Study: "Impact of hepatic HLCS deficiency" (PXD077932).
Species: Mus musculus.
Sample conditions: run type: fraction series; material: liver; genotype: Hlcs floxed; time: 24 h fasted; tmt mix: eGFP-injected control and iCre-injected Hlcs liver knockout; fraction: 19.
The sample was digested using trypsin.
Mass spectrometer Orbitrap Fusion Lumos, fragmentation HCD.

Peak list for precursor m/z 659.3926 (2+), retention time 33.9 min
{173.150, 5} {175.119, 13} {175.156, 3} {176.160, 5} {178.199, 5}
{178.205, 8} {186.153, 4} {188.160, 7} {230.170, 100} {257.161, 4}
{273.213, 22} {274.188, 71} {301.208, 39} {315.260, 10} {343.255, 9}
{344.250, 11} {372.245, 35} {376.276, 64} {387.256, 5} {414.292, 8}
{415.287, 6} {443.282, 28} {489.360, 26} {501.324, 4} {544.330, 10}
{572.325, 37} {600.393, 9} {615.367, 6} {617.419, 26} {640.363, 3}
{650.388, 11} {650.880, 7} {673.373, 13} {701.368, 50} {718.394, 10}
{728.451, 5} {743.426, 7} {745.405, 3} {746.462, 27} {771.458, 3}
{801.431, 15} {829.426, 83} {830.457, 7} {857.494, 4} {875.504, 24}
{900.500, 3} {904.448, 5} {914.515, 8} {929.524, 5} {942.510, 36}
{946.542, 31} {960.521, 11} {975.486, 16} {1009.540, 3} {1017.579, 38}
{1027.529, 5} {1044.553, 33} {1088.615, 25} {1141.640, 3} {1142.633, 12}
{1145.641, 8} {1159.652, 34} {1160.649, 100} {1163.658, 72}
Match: (+229.16)-AAAEEQIK(+229.16)
Confidence: very high
Monoisotopic mass: 1316.7706 Da | Mass error: +0.1 ppm | Intensity explained: 59% | Bonds covered: 7 of 7 | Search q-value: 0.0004 | Species: Mus musculus | Precursor neutral mass: 1316.771 Da | Order taken from the database: none
Peak assignments: 230.17 = whole tag, 273.21 = a(1), 301.21 = b(1), 344.25 = a(2), 372.25 = b(2), 376.28 = y(1), 415.29 = a(3), 443.28 = b(3), 489.36 = y(2), 544.33 = a(4), 572.33 = b(4), 600.39 = y(3)-17, 617.42 = y(3), 650.39 = p-18^2, 650.88 = p-17^2, 673.37 = a(5), 701.37 = b(5), 728.45 = y(4)-18, 746.46 = y(4), 801.43 = a(6), 829.43 = b(6), 857.49 = y(5)-18, 875.50 = y(5), 914.52 = a(7), 929.52 = y(6)-17, 942.51 = b(7), 946.54 = y(6), 1017.58 = y(7)